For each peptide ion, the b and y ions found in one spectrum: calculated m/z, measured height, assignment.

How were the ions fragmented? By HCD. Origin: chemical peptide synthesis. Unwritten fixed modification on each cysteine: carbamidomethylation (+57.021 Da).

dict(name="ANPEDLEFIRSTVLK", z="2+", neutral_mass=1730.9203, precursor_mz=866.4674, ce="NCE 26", mz=[147.113,186.087,260.197,359.265,527.210,603.366,640.294,660.880,703.446,736.873,769.336,773.927,816.530,830.949,963.599,1092.641,1205.725,1320.752,1373.670,1472.738,1546.848,1585.822], intensity=[10,5,16,3,2,4,2,3,5,3,3,100,4,6,8,8,6,4,2,6,3,3], assignment=["y1","b2","y2","y3","b5","y10^2","b6","y11^2","y6","b13^2","b7","y13^2","y7","y14^2","y8","y9","y10","y11","b12","b13","y13","b14"])

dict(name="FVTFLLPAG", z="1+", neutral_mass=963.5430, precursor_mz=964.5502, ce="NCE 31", mz=[244.129,247.144,348.192,357.213,495.260,608.344,721.428], intensity=[100,33,75,43,44,81,14], assignment=["y3","b2","b3","y4","b4","b5","b6"])

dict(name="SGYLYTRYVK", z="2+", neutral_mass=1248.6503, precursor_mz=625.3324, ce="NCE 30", mz=[145.061,147.113,246.181,308.124,409.245,415.232,421.208,471.774,552.280,553.306,565.346,581.816,584.271,666.393,829.457,841.420,942.541,1004.484,1103.552,1105.604], intensity=[5,26,7,93,6,4,29,23,3,33,7,18,5,39,100,12,58,16,24,8], assignment=["b2","y1","y2","b3","y3","y6^2","b4","y7^2","b9^2","y8^2","y4","y9^2","b5","y5","y6","b7","y7","b8","b9","y8"])

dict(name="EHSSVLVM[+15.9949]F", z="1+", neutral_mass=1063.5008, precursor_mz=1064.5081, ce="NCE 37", mz=[166.086,267.109,313.122,354.141,441.173,540.241,653.325], intensity=[4,100,10,34,21,28,22], assignment=["y1","b2","y2","b3","b4","b5","b6"])

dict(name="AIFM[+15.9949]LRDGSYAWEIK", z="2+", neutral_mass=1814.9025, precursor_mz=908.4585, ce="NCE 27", mz=[147.113,260.197,389.239,575.319,621.303,646.356,714.342,778.864,816.398,835.406,863.444,953.473,1007.498,1170.561,1241.598,1427.678,1556.720,1669.804], intensity=[50,100,25,33,25,17,25,67,25,17,33,17,8,17,67,25,42,17], assignment=["y1","y2","y3","y4","b11^2","y5","b12^2","b13^2","y13^2","b14^2","b7","y8","b9","b10","b11","b12","b13","b14"])

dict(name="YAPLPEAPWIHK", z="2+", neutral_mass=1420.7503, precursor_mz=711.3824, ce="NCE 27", mz=[147.113,235.108,284.172,332.160,445.245,489.264,545.806,594.332,629.851,680.388,751.425,880.468,977.520,1090.604,1187.657], intensity=[2,10,5,20,9,100,5,49,7,10,7,3,85,4,9], assignment=["y1","b2","y2","b3","b4","y8^2","y9^2","y10^2","y11^2","y5","y6","y7","y8","y9","y10"])

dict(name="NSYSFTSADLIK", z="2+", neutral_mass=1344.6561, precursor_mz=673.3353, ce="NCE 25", mz=[147.113,202.082,260.197,365.146,373.281,447.750,452.178,488.308,559.345,572.798,599.246,646.377,700.294,747.425,894.493,981.525,1144.589,1231.620], intensity=[9,34,5,32,6,2,13,5,4,8,2,24,3,51,49,100,59,3], assignment=["y1","b2","y2","b3","y3","y8^2","b4","y4","y5","y10^2","b5","y6","b6","y7","y8","y9","y10","y11"])

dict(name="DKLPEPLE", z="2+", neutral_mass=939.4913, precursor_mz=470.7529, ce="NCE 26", mz=[148.060,244.129,261.145,292.158,340.684,357.213,358.197,397.226,454.266,487.240,583.309,584.293,680.361,697.377,793.445], intensity=[84,22,21,7,77,33,91,11,15,6,100,41,28,18,49], assignment=["y1","b2","y2","b5^2","b6^2","b3","y3","b7^2","b4","y4","b5","y5","b6","y6","b7"])

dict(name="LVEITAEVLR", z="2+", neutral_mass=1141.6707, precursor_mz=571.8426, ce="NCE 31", mz=[175.119,213.160,288.203,342.202,344.703,387.271,455.286,516.314,556.334,587.351,688.399,801.483,930.525,1029.594], intensity=[7,56,5,35,4,8,2,13,1,25,70,39,100,7], assignment=["y1","b2","y2","b3","y6^2","y3","b4","y4","b5","y5","y6","y7","y8","y9"])